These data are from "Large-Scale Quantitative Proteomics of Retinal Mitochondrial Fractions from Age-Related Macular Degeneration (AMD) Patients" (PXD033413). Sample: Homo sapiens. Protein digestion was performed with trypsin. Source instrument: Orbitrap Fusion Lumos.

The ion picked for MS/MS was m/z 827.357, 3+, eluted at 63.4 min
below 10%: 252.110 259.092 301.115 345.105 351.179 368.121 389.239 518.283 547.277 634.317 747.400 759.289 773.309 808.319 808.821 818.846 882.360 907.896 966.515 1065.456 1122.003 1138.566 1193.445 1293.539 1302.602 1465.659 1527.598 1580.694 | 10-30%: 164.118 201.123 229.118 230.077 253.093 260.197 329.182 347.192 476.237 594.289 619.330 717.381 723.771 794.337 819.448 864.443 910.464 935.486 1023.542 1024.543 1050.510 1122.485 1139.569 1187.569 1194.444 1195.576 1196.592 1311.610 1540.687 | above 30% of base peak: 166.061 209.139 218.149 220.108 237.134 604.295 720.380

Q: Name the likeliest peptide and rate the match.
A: VHNDAQ[Deamidated]SFDYDHDAFLGAEEAK
Certainty: 0.90

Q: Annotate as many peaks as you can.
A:
ion	m/z
y2	218.15
y3	347.19
y4	476.24
y5	547.28
y6	604.30
y7	717.38
y8	864.44
y9	935.49
y10	1050.51
y11	1187.57
y11^2	594.29
y12	1302.60
y13	1465.66
y14	1580.69
y16^2	907.90
y19^2	1065.46
y20^2	1122.49
y21^3	794.34
b2	237.13
b3	351.18
b13^2	773.31
b14^2	808.82
b15^2	882.36
y2-17	201.12
y3-18	329.18
b13-18	1527.60
a2	209.14
int(ND)	230.08
int(HN)	252.11
int(DH)	253.09
int(EE)	259.09
int(NDA)	301.12
int(DHD)	368.12